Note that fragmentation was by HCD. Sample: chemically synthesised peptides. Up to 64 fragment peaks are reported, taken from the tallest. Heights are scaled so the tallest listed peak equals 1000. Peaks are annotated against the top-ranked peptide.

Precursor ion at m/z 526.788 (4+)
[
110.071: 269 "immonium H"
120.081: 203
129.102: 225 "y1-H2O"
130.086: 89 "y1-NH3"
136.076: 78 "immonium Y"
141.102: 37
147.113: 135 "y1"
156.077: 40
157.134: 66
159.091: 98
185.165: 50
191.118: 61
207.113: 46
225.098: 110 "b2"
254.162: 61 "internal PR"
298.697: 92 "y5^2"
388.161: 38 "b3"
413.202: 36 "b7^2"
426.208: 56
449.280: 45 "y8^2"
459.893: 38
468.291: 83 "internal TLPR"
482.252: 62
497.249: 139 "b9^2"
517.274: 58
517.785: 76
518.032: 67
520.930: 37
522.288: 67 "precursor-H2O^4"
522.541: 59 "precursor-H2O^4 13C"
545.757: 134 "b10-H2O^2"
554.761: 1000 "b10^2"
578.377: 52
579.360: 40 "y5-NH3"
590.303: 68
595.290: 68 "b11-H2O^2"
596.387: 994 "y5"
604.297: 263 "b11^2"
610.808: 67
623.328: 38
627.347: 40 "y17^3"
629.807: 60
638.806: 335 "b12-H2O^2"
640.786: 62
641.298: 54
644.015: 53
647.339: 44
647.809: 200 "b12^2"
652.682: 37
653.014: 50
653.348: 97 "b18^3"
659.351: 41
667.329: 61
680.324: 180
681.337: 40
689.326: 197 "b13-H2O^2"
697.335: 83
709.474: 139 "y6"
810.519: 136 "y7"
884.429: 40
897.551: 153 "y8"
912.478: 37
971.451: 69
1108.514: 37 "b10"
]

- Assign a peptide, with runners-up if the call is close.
  1) HSYPRSPPADVSTLPRPVK (confident, 99%)

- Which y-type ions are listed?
  y1, y5, y6, y7, y8 and y17.

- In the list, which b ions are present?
  b2, b3, b7, b9, b10, b11, b12 and b18.

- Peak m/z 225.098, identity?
  Identity of m/z 225.098: b2 - the first 2 residues (HS), charge 1+.